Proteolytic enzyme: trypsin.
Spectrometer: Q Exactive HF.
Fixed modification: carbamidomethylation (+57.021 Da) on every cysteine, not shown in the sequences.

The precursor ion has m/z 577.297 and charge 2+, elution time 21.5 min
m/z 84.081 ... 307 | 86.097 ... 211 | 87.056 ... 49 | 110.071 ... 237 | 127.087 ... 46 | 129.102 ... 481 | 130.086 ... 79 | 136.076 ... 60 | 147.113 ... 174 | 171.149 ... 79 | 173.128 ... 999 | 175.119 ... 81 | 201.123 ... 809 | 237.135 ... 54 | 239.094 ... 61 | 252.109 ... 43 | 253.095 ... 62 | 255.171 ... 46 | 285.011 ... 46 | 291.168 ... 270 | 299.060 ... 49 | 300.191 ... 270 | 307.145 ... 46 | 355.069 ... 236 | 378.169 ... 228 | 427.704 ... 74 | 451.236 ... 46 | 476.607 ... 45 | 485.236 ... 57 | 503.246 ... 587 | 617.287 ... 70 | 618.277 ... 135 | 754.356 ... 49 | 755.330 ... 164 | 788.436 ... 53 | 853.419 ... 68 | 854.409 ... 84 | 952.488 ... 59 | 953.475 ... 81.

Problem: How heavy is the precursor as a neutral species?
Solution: Evaluating 2 × (m/z − 1.00728) gives 1152.579 Da.

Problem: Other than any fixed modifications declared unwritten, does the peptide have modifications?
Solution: Yes, the peptide carries deamidation on N6.

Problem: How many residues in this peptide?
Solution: Number of residues: 11.

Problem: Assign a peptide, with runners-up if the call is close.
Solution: SIVVHN(deam)PDGSK
Probability correct: 0.98

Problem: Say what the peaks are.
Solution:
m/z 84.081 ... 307 [Imm-K-NH3] | 86.097 ... 211 [Imm-L/I] | 87.056 ... 49 [n/a] | 110.071 ... 237 [Imm-H] | 127.087 ... 46 [n/a] | 129.102 ... 481 [y1-H2O] | 130.086 ... 79 [y1-NH3] | 136.076 ... 60 [n/a] | 147.113 ... 174 [y1] | 171.149 ... 79 [n/a] | 173.128 ... 999 [a2] | 175.119 ... 81 [n/a] | 201.123 ... 809 [b2] | 237.135 ... 54 [internal-VH] | 239.094 ... 61 [n/a] | 252.109 ... 43 [n/a] | 253.095 ... 62 [internal-HN(deam)] | 255.171 ... 46 [n/a] | 285.011 ... 46 [n/a] | 291.168 ... 270 [y3] | 299.060 ... 49 [n/a] | 300.191 ... 270 [b3] | 307.145 ... 46 [n/a] | 355.069 ... 236 [n/a] | 378.169 ... 228 [y7++] | 427.704 ... 74 [y8++] | 451.236 ... 46 [n/a] | 476.607 ... 45 [n/a] | 485.236 ... 57 [y5-H2O] | 503.246 ... 587 [y5] | 617.287 ... 70 [n/a] | 618.277 ... 135 [y6] | 754.356 ... 49 [n/a] | 755.330 ... 164 [y7] | 788.436 ... 53 [n/a] | 853.419 ... 68 [n/a] | 854.409 ... 84 [y8] | 952.488 ... 59 [n/a] | 953.475 ... 81 [y9].

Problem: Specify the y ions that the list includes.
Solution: y1, y3, y5, y6, y7, y8 and y9.

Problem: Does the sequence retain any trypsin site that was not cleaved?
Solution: There are none.

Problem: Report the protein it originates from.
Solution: Superoxide dismutase copper/zinc binding domain-containing protein (DPMN_117744, A0A9D4JL19), residues 223 to 233.